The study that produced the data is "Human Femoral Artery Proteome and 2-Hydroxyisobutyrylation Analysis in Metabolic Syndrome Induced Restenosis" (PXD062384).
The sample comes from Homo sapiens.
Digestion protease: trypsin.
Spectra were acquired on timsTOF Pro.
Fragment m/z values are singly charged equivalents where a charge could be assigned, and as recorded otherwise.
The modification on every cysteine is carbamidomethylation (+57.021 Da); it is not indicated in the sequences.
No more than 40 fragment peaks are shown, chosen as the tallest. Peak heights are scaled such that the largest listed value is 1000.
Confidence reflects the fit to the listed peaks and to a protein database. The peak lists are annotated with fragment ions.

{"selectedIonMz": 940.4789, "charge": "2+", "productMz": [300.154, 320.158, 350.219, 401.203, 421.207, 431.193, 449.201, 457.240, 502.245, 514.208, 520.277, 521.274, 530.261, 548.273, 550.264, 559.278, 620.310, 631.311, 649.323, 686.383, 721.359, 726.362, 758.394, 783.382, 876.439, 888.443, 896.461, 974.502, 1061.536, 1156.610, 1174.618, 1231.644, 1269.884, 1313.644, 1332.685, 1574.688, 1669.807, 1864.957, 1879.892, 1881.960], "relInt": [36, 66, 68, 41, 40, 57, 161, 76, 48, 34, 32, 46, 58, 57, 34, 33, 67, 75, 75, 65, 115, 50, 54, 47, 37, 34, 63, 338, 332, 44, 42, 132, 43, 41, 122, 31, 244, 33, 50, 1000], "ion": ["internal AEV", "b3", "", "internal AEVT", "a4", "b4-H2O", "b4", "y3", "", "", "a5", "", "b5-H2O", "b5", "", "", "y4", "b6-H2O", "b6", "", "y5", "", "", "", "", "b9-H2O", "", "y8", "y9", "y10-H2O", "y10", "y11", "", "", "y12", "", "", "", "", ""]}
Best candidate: TFAEVTGLSPGVTYYFK
Reliability: very high
Not ruled out: n/a
Molecular formula: C90H130N18O26 | Calculated monoisotopic mass: 1878.9404 Da | Bonds covered: 10 of 16 | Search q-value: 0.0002 | Source protein: Fibronectin (FN1, P02751) | Measured neutral mass: 1878.943 Da | Cleavage: one end was not made by the enzyme